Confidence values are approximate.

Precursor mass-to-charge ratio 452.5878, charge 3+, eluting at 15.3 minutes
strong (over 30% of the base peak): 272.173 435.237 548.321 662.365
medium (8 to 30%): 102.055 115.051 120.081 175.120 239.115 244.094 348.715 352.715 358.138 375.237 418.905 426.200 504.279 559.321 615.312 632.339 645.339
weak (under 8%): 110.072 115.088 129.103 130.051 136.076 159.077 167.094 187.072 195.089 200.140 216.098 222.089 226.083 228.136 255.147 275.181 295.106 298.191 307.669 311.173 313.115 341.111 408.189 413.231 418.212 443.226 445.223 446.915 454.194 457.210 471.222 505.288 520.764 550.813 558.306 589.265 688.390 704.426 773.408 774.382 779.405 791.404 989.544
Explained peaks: y1 +R 175.120 | y3 +TV 375.237 | y4 +E 504.279 | y5 +Q 632.339 | y6 +F 779.405 | y8 +PL 989.544 | y9++ +K 559.321 | y10+++ +H 418.905 | b2 +TH 239.115 | y5-NH3 615.312 | y5-H2O++ 307.669 | y9-NH3++ 550.813 | precursor-NH3+++ 446.915 | imm(E) 102.055 | imm(H) 110.072 | imm(F) 120.081
Shortlist:
1) THKPLFQETVR, 99%
Calculated mass: 1354.7357 Da | Bond coverage: 8 of 10 | Source protein: Heterodisulfide reductase subunit A (SAMN02745219_00967, A0A1M6DM15) | Protein positions: 512-522 | Residues whose order the peaks leave open: P4-L5, T9-V10
Another precursor seems to contribute: GGENIYPR (2+, m/z 453.23): b2 115.051 | b3 244.094 | y2 272.173 | b4 358.138 | y3 435.237 | b5 471.222 | y4 548.321 | y5 662.365 | y6 791.404

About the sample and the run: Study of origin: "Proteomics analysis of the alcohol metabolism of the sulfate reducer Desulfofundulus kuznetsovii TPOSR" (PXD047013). The material is from Desulfofundulus sp. TPOSR. Experimental condition: strain: TPOSR (DSM 110707); genome: GCF_011393055.1; material: cells; treatment: lactate (20 mM) as electron donor; time: mid-exponential phase. Digested with trypsin. The measurements used Orbitrap Exploris 480 as the mass spectrometer and HCD for fragmentation.